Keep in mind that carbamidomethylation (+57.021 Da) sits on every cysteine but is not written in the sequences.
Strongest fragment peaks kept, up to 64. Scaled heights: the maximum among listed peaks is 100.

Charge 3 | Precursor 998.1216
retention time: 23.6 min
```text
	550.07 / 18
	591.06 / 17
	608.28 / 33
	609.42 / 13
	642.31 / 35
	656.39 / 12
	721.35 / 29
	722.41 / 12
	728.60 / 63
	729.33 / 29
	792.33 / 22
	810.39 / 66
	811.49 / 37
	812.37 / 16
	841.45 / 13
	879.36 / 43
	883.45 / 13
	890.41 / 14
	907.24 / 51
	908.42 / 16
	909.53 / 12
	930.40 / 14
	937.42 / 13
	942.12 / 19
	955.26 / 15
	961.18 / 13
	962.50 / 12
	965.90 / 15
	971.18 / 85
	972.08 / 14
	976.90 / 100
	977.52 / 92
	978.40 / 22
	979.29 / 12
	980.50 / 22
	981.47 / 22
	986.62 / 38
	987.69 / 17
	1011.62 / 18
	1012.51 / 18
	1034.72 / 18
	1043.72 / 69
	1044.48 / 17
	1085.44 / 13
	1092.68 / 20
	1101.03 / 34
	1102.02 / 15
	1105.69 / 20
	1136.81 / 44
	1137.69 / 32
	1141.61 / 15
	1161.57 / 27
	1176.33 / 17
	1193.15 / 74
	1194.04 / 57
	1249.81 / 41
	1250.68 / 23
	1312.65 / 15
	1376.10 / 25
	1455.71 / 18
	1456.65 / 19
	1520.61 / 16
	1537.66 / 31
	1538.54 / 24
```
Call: NGADHLLADAYSGHDGSPEM[+15.9949]QPAPQNKR (90%)
Explained intensity: 40% | Bonds covered: 12 of 27 | Species: Homo sapiens | Residues whose order the peaks leave open: N1-A3, D4-H5, A10-Y11, S12-D15, G16-S17, P18-E19, M20-Q21, P22-A23, P24-R28
Matched peaks: 608.28 [b6], 609.42 [b6 13C], 642.31 [y5], 656.39 [y11^2+], 721.35 [b7], 722.41 [b7 13C], 792.33 [b8], 810.39 [y7], 811.49 [y7 13C], 841.45 [b17^2+], 879.36 [y24^3+ or a9], 1043.72 [y19^2+], 1085.44 [y9], 1101.03 [y20^2+], 1136.81 [y21^2+], 1141.61 [b11], 1193.15 [y22^2+], 1249.81 [y23^2+], 1376.10 [y25^2+], 1455.71 [y13], 1456.65 [y13 13C], 1537.66 [b15], 1538.54 [b15 13C]

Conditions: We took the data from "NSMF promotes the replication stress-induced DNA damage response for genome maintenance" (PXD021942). The sample is from Homo sapiens. Recorded for this sample: strain: HEK293T; material: cell lysate; extract: FLAG-M2 immunoprecipitation, in-gel digest. Protein cleavage by trypsin. Measured on Orbitrap Fusion Lumos (CID). Low-resolution MS/MS; allow 0.5 m/z on fragment masses.